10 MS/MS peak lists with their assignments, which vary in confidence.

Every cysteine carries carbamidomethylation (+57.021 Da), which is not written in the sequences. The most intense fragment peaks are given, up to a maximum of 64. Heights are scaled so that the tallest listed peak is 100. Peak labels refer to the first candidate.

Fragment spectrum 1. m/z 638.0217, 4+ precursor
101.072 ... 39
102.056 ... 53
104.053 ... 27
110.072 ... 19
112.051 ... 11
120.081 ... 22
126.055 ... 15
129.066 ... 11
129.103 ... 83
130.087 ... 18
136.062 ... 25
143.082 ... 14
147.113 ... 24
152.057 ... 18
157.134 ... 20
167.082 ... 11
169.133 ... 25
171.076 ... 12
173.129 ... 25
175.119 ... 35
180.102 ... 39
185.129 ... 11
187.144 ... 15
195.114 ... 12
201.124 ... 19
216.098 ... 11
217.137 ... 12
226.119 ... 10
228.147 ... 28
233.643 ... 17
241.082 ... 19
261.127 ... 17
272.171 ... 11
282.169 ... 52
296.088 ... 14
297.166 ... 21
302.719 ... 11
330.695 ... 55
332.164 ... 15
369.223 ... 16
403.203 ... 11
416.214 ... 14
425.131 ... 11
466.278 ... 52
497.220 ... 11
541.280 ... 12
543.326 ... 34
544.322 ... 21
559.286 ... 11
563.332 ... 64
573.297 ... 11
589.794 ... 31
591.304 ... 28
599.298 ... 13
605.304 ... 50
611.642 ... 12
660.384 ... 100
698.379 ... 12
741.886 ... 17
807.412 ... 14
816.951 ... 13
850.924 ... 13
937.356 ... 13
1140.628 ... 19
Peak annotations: y1 +K at 147.113, y5 at 543.326, y5^2+ at 272.171, y10^2+ at 559.286, y11^3+ +E at 416.214, b2 +LM[Oxidation] at 261.127, b3 +A at 332.164, b4 +A at 403.203, y1-H2O at 129.103, y1-NH3 at 130.087, imm. Q at 101.072, imm. E at 102.056, imm. M at 104.053
Putative IDs:
1. LM[Oxidation]AATQEES[Phospho]DEEMEDAKPNGKK as its M+2 isotope [toss-up]
2. LM[Oxidation]AAT[Phospho]QEESDEEMEDAKPNGKK as its M+2 isotope [long shot]
Too few site-determining ions to place the modification firmly.
Species: Neurospora crassa
Neutral mass: 2548.058 Da (M+2 peak)

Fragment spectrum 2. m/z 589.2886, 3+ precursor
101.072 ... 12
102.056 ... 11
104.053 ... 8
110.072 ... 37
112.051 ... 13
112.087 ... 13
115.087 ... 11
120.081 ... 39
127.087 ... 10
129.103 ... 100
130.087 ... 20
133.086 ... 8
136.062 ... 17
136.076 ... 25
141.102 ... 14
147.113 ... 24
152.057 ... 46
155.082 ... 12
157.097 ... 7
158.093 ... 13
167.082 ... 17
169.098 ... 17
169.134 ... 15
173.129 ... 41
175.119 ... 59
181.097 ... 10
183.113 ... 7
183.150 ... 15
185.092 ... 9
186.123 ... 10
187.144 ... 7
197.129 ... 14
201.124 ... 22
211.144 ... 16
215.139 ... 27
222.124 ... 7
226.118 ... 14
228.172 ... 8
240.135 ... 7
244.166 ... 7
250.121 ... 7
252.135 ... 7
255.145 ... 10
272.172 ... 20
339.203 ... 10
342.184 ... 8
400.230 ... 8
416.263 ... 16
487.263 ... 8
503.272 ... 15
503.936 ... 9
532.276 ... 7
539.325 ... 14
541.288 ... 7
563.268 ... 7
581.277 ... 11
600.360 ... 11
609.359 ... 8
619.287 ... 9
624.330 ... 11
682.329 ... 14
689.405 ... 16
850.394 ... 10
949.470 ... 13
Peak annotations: y1 +K at 147.113, y4^2+ +QGF at 240.135, y6 +PL at 689.405, y1-H2O at 129.103, y1-NH3 at 130.087, b7-H3PO4 at 682.329, imm. Q at 101.072, imm. R-NH3 at 112.087, imm. F at 120.081
Putative IDs:
1. S[Phospho]QSRSPGPGAAPLQGFK as its M+1 isotope [long shot]
2. SQSRS[Phospho]PGPGAAPLQGFK as its M+1 isotope [long shot]
3. SQS[Phospho]RSPGPGAAPLQGFK as its M+1 isotope [long shot]
Too few site-determining ions to place the modification firmly.
Neutral mass: 1764.844 Da (M+1 peak)

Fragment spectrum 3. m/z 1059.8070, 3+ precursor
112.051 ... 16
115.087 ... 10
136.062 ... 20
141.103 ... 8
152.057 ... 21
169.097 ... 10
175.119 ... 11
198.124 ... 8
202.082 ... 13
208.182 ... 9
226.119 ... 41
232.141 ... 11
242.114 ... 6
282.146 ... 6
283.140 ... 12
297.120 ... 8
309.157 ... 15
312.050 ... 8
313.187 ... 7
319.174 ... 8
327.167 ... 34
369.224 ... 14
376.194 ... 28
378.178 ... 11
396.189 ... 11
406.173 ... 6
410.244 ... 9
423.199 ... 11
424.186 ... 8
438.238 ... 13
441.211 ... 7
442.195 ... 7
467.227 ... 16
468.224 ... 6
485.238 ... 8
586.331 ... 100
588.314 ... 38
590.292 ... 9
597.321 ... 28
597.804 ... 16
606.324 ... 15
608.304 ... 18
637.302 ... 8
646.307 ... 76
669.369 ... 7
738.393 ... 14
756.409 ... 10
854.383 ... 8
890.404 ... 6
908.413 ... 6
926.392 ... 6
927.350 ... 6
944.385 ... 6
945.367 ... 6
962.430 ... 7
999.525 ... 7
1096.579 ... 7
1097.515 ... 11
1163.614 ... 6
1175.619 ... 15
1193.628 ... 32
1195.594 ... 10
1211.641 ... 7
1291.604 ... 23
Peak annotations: y1 +R at 175.119, y2 +G at 232.141, y3 +S at 319.174, y4 +G at 376.194, y6 +PI at 586.331, y8 +ST[Phospho] at 854.383, y13 at 1291.604, y13^2+ at 646.307, b2 +SN at 202.082, y7-H3PO4 at 669.369, y9-H2O^2+ at 468.224, y11-H3PO4 at 999.525, y12-H3PO4 at 1096.579, y13-H3PO4 at 1193.628, y13-H3PO4^2+ at 597.321, y13-H2O^2+ at 637.302, internal AP-CO at 141.103, internal AP at 169.097, internal PQ-CO at 198.124, internal PQ at 226.119, internal PSG at 242.114, internal PPS at 282.146, internal PAN at 283.140, internal TPQ-H2O at 309.157, internal TPQ at 327.167, internal PPSGV at 438.238, internal PANGT at 441.211, internal PQTSA at 485.238
Putative IDs:
1. SNTNGSSN[Deamidated]GAAPANGTPQTSAPPSGVST[Phospho]PIGSGR [toss-up]
2. SNTN[Deamidated]GSSNGAAPANGTPQTSAPPSGVST[Phospho]PIGSGR [toss-up]
3. SNTNGSSNGAAPAN[Deamidated]GTPQTSAPPSGVST[Phospho]PIGSGR [long shot]
Species: Neurospora crassa
Neutral mass: 3176.399 Da

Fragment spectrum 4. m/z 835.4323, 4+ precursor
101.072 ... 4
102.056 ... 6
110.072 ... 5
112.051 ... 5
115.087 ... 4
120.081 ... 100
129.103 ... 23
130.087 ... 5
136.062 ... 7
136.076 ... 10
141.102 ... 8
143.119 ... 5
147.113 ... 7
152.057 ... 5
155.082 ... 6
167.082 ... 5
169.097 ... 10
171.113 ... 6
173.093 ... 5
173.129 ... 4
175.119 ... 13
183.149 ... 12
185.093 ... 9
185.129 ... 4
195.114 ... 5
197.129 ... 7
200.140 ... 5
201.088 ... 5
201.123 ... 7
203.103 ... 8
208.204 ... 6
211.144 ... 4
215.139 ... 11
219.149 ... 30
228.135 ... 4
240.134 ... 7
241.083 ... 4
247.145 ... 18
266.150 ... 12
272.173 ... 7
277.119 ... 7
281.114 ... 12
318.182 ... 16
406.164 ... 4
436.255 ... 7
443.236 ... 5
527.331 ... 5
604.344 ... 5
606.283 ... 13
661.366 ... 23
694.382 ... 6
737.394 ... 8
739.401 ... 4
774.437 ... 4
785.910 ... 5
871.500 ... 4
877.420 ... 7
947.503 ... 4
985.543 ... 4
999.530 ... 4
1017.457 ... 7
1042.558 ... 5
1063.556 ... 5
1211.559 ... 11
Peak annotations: y1 +R at 175.119, y6 at 604.344, y7 +G at 661.366, y8 +I at 774.437, y9 +P at 871.500, y9^2+ at 436.255, y11 +GG at 985.543, y12 +G at 1042.558, y20-H3PO4^2+ at 947.503, a1 at 102.056, a2 at 215.139, imm. Q at 101.072
Putative IDs:
1. ELPPAPAGGASGNLIQRPKS[Phospho]TATGGGPIGSTVAAR as its M+2 isotope [long shot]
2. ELPPAPAGGAS[Phospho]GNLIQRPKSTATGGGPIGSTVAAR as its M+2 isotope [long shot]
3. ELPPAPAGGASGNLIQRPKST[Phospho]ATGGGPIGSTVAAR as its M+2 isotope [long shot]
4. ELPPAPAGGASGNLIQRPKSTAT[Phospho]GGGPIGSTVAAR as its M+2 isotope [long shot]
Too few site-determining ions to place the modification firmly.
Neutral mass: 3337.700 Da (M+2 peak)

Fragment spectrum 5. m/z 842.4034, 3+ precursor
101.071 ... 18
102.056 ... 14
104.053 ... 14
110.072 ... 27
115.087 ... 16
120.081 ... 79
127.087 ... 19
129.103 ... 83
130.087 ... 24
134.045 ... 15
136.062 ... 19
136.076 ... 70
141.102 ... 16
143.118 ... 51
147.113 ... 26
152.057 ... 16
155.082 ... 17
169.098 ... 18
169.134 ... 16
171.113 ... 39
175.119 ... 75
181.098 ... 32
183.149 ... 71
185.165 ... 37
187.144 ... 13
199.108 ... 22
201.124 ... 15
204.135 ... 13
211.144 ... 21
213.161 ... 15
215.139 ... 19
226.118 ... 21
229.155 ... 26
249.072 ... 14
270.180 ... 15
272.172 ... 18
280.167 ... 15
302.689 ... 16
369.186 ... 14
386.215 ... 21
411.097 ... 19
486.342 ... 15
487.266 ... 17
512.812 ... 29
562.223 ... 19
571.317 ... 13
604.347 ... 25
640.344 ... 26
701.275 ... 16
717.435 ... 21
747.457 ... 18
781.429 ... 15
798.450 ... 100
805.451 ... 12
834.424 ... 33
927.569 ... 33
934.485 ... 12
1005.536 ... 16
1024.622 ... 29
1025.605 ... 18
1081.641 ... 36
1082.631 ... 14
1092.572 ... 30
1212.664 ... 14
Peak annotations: y1 +R at 175.119, y3 +PN at 386.215, y4 +T at 487.266, y7 +PTL at 798.450, b2 +SL at 201.124, b5 +RVD at 571.317, y3-NH3 at 369.186, y7-NH3 at 781.429, b6-H3PO4 at 640.344, imm. M at 104.053
Putative IDs:
1. SLRVDS[Phospho]PALDMSM[Oxidation]NIPTLTPNR as its M+1 isotope [toss-up]
2. SLRVDS[Phospho]PALDM[Oxidation]SMNIPTLTPNR as its M+1 isotope [long shot]
Too few site-determining ions to place the modification firmly.
Species: Neurospora crassa
Neutral mass: 2524.188 Da (M+1 peak)

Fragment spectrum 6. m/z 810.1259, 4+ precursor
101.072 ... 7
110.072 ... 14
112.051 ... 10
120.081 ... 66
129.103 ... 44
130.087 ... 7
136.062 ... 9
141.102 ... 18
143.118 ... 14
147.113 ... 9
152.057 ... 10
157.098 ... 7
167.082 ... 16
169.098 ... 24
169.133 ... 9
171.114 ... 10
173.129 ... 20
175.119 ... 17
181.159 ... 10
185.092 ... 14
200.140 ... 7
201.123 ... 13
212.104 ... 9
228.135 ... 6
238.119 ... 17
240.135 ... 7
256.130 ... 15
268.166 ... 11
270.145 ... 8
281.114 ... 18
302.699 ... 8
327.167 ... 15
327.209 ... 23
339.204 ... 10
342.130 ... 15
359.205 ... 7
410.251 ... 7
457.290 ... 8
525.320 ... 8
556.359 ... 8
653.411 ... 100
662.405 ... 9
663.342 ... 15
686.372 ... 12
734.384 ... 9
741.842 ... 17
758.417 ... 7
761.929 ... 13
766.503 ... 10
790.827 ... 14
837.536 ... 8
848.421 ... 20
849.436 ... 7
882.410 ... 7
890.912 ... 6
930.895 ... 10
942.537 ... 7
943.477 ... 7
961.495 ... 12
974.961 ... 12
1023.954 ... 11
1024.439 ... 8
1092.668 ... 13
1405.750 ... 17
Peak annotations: y1 +K at 147.113, y4 +GRP at 457.290, y5 +V at 556.359, y6 +P at 653.411, y6^2+ at 327.209, y7 +L at 766.503, y8 +A at 837.536, y11 +PSA at 1092.668, y1-H2O at 129.103, y1-NH3 at 130.087, b14-H3PO4^2+ at 790.827, b19-H3PO4^2+ at 1023.954, internal SPA-H2O at 238.119, internal SPA at 256.130, internal PAT at 270.145, internal APSA at 327.167, internal PVGR at 410.251
Putative IDs:
1. NS[Phospho]M[Oxidation]RPATES[Phospho]REGSVPNSPAPSAALPVGRPK as its M+1 isotope [long shot]
2. NS[Phospho]M[Oxidation]RPATESREGS[Phospho]VPNSPAPSAALPVGRPK as its M+1 isotope [long shot]
3. NS[Phospho]M[Oxidation]RPAT[Phospho]ESREGSVPNSPAPSAALPVGRPK as its M+1 isotope [long shot]
4. NSM[Oxidation]RPATES[Phospho]REGS[Phospho]VPNSPAPSAALPVGRPK as its M+1 isotope [long shot]
Too few site-determining ions to place the modification firmly.
Neutral mass: 3236.474 Da (M+1 peak)

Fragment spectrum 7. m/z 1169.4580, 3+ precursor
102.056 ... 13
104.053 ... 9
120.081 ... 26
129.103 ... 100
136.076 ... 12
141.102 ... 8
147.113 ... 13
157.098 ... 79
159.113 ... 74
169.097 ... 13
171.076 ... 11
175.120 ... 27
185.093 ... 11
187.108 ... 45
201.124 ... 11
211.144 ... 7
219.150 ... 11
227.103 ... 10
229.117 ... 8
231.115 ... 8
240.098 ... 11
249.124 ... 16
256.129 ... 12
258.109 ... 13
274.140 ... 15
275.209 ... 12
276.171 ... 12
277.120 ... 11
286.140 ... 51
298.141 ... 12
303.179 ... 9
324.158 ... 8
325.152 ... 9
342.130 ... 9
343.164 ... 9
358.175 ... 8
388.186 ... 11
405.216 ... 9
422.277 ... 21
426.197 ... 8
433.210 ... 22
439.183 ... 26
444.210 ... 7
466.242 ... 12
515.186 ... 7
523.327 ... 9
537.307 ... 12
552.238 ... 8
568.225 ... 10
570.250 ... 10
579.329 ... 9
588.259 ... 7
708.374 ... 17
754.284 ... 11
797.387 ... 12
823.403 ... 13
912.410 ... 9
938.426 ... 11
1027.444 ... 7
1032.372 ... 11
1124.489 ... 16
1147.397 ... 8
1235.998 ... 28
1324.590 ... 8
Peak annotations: y1 +K at 147.113, y2 +K at 275.209, y3 +F at 422.277, y4 +D at 537.307, y6 +ME at 797.387, y7 +D at 912.410, y8 +D at 1027.444, b2 +SV at 187.108, b3 +S at 274.140, y1-H2O at 129.103, y21-H3PO4^2+ at 1235.998, b2-H2O at 169.097, b3-H2O at 256.129, b4-H2O at 343.164, b5-H2O at 444.210, b7-H2O at 588.259, a2 at 159.113, internal PPE at 324.158, internal PED at 342.130, internal PPED at 439.183, internal PPEDE at 568.225, imm. E at 102.056, imm. M at 104.053, imm. F at 120.081, imm. Y at 136.076
Putative IDs:
1. SVSSTSGMLSPPEDEGEYDDLS[Phospho]DDDMEDFKK as its M+1 isotope [likely]
2. SVSSTSGMLS[Phospho]PPEDEGEYDDLSDDDMEDFKK as its M+1 isotope [long shot]
Too few site-determining ions to place the modification firmly.
Species: Neurospora crassa
Neutral mass: 3505.352 Da (M+1 peak)

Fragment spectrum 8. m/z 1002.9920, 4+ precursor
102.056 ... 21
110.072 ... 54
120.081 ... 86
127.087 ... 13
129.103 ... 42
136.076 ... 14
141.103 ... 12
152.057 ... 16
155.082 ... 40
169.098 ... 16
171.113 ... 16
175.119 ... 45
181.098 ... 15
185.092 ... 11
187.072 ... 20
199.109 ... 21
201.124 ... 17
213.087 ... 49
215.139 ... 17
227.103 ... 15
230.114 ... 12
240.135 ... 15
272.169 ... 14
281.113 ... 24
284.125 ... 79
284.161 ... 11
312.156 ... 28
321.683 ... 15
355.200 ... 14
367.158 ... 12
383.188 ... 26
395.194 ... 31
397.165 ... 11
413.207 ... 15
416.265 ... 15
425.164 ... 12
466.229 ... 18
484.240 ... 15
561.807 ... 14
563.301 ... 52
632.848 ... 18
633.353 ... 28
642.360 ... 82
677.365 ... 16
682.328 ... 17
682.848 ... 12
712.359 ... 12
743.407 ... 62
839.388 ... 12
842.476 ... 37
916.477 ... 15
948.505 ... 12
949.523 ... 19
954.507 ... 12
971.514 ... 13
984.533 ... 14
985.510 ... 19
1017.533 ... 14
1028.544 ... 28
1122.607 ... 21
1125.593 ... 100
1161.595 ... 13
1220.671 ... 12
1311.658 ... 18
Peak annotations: y1 +R at 175.119, y3 +QL at 416.265, y5 +PE at 642.360, y5^2+ at 321.683, y6 +T at 743.407, y7 +V at 842.476, y8 +E at 971.514, y9 +G at 1028.544, y10 +P at 1125.593, y10^2+ at 563.301, y12 +GE at 1311.658, b3-H2O at 425.164, b8-H3PO4 at 916.477, b9-H3PO4 at 1017.533, internal PG-CO at 127.087, internal AP-CO at 141.103, internal PG at 155.082, internal AP at 169.098, internal LG at 171.113, internal TP-H2O at 181.098, internal PD-CO at 185.092, internal EG at 187.072, internal TP at 199.109, internal TV at 201.124, internal PD at 213.087, internal IT at 215.139, internal PE at 227.103, internal PEG at 284.125, internal PDV at 312.156, internal PDVT at 413.207, internal PGEVT at 484.240, imm. E at 102.056, imm. F at 120.081
Putative IDs:
1. FKS[Phospho]TVEEITPEGTTSTPTIAPDVTLGEPGEVTPEQLR as its M+2 isotope [toss-up]
2. FKST[Phospho]VEEITPEGTTSTPTIAPDVTLGEPGEVTPEQLR as its M+2 isotope [long shot]
3. FKSTVEEIT[Phospho]PEGTTSTPTIAPDVTLGEPGEVTPEQLR as its M+2 isotope [long shot]
Too few site-determining ions to place the modification firmly.
Species: Neurospora crassa
Neutral mass: 4007.939 Da (M+2 peak)

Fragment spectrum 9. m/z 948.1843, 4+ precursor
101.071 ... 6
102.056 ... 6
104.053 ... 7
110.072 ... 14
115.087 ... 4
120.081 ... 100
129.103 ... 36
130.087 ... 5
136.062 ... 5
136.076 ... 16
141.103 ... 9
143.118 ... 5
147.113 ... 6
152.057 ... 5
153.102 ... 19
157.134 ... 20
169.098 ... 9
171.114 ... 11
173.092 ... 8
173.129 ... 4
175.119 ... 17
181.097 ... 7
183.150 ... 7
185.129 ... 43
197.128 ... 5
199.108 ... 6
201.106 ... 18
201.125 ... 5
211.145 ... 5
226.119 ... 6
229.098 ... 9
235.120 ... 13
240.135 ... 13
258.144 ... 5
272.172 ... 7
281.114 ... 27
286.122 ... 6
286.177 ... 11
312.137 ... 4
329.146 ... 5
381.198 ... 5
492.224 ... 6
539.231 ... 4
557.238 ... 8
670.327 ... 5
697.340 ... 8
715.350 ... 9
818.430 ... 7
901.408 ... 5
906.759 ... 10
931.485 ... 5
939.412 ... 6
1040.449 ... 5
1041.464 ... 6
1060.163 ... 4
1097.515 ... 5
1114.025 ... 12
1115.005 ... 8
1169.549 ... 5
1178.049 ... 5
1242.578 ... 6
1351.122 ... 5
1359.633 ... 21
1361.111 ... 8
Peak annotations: y1 +R at 175.119, y7 at 715.350, y28^3+ at 939.412, b2 +LA at 185.129, b3 +T at 286.177, y3-H2O at 381.198, y7-H2O at 697.340, y24-H3PO4^2+ at 1114.025, y25-H3PO4^2+ at 1178.049, y26-H3PO4^2+ at 1242.578, y28-H3PO4^2+ at 1359.633, a2 at 157.134, internal PAG at 226.119, internal PMG at 286.122, internal PHEQ at 492.224, imm. Q at 101.071, imm. E at 102.056, imm. M at 104.053, imm. H at 110.072, imm. Y at 136.076
Putative IDs:
1. LATPMGSTTIPHEQPAGRPGAQGYSASGAS[Phospho]DSSAAHSR as its M+1 isotope [long shot]
2. LATPMGSTTIPHEQPAGRPGAQGYSASGASDSSAAHS[Phospho]R as its M+1 isotope [long shot]
3. LATPMGSTTIPHEQPAGRPGAQGYSAS[Phospho]GASDSSAAHSR as its M+1 isotope [long shot]
4. LATPMGSTTIPHEQPAGRPGAQGYS[Phospho]ASGASDSSAAHSR as its M+1 isotope [long shot]
Too few site-determining ions to place the modification firmly.
Neutral mass: 3788.708 Da (M+1 peak)

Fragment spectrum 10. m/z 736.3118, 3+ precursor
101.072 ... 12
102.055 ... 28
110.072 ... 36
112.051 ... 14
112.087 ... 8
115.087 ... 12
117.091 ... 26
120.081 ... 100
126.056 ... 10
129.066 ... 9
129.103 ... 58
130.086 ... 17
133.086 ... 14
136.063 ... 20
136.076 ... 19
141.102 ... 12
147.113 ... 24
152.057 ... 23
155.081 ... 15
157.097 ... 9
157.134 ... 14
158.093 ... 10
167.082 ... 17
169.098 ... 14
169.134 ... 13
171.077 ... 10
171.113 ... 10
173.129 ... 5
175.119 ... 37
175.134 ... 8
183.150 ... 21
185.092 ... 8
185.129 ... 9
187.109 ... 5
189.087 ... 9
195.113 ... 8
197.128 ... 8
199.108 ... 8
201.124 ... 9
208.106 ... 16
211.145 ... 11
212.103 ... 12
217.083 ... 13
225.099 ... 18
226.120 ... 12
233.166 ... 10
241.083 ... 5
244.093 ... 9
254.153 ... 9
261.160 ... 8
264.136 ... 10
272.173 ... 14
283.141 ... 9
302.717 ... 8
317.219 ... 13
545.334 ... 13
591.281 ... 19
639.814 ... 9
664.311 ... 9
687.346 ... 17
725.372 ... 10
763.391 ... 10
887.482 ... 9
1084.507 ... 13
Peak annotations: y1 +K at 147.113, y3 +GI at 317.219, y5 +VE at 545.334, y8 +NEV at 887.482, b2 +SE at 217.083, y1-H2O at 129.103, y1-NH3 at 130.086, a2 at 189.087, imm. E at 102.055, imm. F at 120.081
Putative IDs:
1. SEVDS[Phospho]DAEEEFNEVVEGIK as its M+2 isotope [long shot]
2. SHTM[Oxidation]TSS[Phospho]VPPPMMHLNEGR as its M+2 isotope [long shot]
3. SHT[Phospho]M[Oxidation]TSSVPPPMMHLNEGR as its M+2 isotope [long shot]
4. SHTM[Oxidation]T[Phospho]SSVPPPMMHLNEGR as its M+2 isotope [long shot]
Neutral mass: 2205.914 Da (M+2 peak)

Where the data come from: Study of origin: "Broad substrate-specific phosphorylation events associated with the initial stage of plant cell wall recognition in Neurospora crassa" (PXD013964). The material is from Neurospora crassa. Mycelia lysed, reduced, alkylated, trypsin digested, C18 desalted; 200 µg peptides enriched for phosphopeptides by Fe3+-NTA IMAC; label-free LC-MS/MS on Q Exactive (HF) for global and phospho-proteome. Digestion protease: trypsin.